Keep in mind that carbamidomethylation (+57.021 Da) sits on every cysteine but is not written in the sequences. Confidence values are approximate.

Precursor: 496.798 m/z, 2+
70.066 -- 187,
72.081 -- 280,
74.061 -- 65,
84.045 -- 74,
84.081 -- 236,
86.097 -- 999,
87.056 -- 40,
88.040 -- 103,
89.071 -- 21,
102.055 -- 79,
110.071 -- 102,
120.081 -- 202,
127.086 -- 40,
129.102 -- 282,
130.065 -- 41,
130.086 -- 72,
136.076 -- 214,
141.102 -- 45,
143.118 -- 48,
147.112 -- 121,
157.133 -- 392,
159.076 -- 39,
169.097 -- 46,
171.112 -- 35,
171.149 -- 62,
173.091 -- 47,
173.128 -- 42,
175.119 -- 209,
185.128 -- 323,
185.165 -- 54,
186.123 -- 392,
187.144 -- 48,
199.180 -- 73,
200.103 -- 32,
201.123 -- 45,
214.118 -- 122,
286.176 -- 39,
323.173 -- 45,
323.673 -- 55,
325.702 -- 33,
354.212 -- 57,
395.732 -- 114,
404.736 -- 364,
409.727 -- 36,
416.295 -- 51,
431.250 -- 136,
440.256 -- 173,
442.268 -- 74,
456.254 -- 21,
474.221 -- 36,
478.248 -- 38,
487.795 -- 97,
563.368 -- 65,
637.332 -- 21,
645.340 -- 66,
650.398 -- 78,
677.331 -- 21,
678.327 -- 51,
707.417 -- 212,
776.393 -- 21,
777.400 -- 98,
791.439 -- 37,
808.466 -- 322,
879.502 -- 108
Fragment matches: imm(T) 74.061 | imm(K-NH3) 84.081 | imm(L/I) 86.097 | imm(F) 120.081 | a2 157.133 | internal TG 159.076 | internal AT 173.091 | y1 175.119 | b2 185.128 | b3 286.176 | y5(2+) 325.702 | y6(2+) 354.212 | y7-H2O(2+) 395.732 | y7(2+) 404.736 | y3 416.295 | y8-H2O(2+) 431.250 | y8(2+) 440.256 | prec-H2O(2+) 487.795 | y4 563.368 | y5 650.398 | y6 707.417 | y7-NH3 791.439 | y7 808.466 | y8 879.502
Best candidate: LATGSFLKR
Confidence in the match: 0.99
Mods: none
Elemental formula: C45H77N13O12
Theoretical neutral mass: 991.5815 Da
Matched intensity: 57%
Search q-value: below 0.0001
Species: Nasonia vitripennis
Order taken from the database: L7-K8

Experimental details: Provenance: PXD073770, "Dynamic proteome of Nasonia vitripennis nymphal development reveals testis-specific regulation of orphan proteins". Sampled organism(s): Nasonia vitripennis. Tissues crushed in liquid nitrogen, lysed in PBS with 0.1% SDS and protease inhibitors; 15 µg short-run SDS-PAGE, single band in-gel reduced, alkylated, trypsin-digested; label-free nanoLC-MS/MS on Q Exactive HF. The peptides come from proteins digested with trypsin. These spectra were measured on Q Exactive HF.